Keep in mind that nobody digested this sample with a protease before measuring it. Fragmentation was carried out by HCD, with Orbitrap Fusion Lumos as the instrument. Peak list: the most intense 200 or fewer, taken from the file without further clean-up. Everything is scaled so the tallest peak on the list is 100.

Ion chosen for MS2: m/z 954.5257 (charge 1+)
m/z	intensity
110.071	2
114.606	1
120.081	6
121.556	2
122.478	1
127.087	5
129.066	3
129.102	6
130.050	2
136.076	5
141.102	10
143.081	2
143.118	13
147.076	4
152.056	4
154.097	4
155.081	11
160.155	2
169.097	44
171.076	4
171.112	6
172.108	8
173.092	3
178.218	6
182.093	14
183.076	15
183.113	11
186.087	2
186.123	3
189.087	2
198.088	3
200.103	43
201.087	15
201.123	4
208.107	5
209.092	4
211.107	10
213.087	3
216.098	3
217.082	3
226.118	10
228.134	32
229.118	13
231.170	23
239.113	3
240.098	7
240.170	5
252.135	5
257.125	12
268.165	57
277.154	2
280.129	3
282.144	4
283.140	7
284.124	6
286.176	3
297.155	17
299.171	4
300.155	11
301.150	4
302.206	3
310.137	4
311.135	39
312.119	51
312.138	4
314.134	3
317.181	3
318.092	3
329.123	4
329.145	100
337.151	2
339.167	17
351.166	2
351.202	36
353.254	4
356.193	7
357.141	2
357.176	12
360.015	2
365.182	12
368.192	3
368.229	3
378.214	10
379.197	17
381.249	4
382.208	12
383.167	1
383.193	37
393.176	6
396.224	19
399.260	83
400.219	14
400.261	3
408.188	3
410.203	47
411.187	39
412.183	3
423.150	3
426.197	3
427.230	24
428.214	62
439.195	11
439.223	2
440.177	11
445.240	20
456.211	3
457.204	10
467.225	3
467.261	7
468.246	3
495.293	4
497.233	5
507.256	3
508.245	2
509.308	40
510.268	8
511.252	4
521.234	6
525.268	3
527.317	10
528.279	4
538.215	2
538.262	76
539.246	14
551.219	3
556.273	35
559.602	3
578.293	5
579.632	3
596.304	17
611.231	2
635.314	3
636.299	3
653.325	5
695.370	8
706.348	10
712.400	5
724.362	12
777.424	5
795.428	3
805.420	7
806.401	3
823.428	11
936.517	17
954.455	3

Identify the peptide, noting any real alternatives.
* QAEVQPAVL (prob. 99%)

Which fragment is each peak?
* 329.145 = b3+
* 399.260 = y4+
* 538.262 = b5-H2O+
* 428.214 = b4+
* 268.165 = int PAV
* 410.203 = b4-H2O+
* 200.103 = b2+
* 411.187 = b4-NH3+
* 556.273 = b5+
* 231.170 = y2+
* 396.224 = int VQPA
* 339.167 = int EVQ-H2O
* 936.517 = parent-H2O+
* 297.155 = int QPA
* 539.246 = b5-NH3+
* 400.219 = a4+
* 357.176 = int EVQ
* 724.362 = b7+
* 300.155 = int AEV
* 823.428 = b8+
* 706.348 = b7-H2O+
* 527.317 = y5+
* 172.108 = a2+
* 805.420 = b8-H2O+
* 653.325 = b6+
* 301.150 = a3+
* 381.249 = y4-H2O+
* 528.279 = a5+
* 282.144 = int AEV-H2O
* 302.206 = y3+
* 806.401 = b8-NH3+
* 636.299 = b6-NH3+
* 635.314 = b6-H2O+
* 400.261 = y4+ isotope

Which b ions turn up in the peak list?
b2, b3, b4, b5, b6, b7 and b8.